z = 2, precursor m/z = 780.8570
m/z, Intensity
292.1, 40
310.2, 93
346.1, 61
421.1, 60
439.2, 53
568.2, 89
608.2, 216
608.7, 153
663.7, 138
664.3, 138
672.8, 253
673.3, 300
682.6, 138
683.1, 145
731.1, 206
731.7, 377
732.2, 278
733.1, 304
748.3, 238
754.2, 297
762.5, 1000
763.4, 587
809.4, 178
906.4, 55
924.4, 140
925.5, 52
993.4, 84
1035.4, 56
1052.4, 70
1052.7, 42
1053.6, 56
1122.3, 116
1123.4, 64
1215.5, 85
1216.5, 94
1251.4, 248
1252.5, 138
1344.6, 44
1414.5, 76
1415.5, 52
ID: SEEYQDKLEEYK (99%)
Modified residues: none | Monoisotopic mass: 1559.6991 Da | Precursor error: +0.2 ppm | Matched intensity: 37% | Bonds covered: 9 of 11 | Protein: Putative ATP-dependent RNA helicase YLR419W (YLR419W, Q06698) | Protein positions: 1250-1261
Fragment matches:
- y2-H2O, 292.1
- y2, 310.2
- b3, 346.1
- y3-H2O, 421.1
- y3, 439.2
- y4, 568.2
- y9^2, 608.2
- y10-H2O^2, 663.7
- y10^2, 673.3
- y6, 809.4
- y7-H2O, 906.4
- y7, 924.4
- y7 iso1, 925.5
- b8, 993.4
- y8-NH3, 1035.4
- y8, 1052.4
- b9, 1122.3
- b9 iso1, 1123.4
- y9, 1215.5
- b10, 1251.4
- b10 iso1, 1252.5
- y10, 1344.6
- b11, 1414.5
- b11 iso1, 1415.5

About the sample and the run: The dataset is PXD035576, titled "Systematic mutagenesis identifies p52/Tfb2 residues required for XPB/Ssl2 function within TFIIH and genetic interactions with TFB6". organism=Saccharomyces cerevisiae. Experimental condition: material: Rad3-protein A immunoprecipitate (TFIIH) from whole-cell extract; medium: CSM minus leucine; extract: IgG pull-down, TEV elution, trypsin digest. Digestion: trypsin. The measurements were made on Orbitrap Eclipse. Expect fragment mass errors of up to 0.5 m/z.